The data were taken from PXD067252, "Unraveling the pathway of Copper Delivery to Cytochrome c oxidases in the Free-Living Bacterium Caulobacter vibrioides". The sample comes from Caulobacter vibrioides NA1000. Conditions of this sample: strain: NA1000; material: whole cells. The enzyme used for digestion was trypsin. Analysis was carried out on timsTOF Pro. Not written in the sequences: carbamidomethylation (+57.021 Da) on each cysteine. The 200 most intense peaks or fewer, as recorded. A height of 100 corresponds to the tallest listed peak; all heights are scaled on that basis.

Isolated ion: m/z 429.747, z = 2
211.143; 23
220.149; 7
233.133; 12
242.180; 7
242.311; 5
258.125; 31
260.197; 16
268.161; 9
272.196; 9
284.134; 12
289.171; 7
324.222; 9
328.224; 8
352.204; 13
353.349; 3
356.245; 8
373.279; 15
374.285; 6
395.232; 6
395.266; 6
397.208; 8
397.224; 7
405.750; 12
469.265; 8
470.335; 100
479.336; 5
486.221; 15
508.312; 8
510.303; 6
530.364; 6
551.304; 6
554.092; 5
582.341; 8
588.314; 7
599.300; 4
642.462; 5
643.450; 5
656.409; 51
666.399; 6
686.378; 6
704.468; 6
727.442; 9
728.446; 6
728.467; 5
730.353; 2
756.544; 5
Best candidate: MAWPLIK
Assignment confidence: 99%
Could also be: none in contention
Modifications: none
Calculated mass: 857.4833 Da
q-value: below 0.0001
Protein's organism: Caulobacter vibrioides
Neutral mass: 857.479 Da
Residues whose order the peaks leave open: I6-K7
Fragment assignments: 211.14 internal-PL, 258.13 internal-AW, 260.20 y2, 373.28 y3, 374.29 y3 iso1, 397.22 internal-WPL, 470.34 y4, 486.22 b4, 599.30 b5, 656.41 y5, 727.44 y6, 728.45 y6 iso1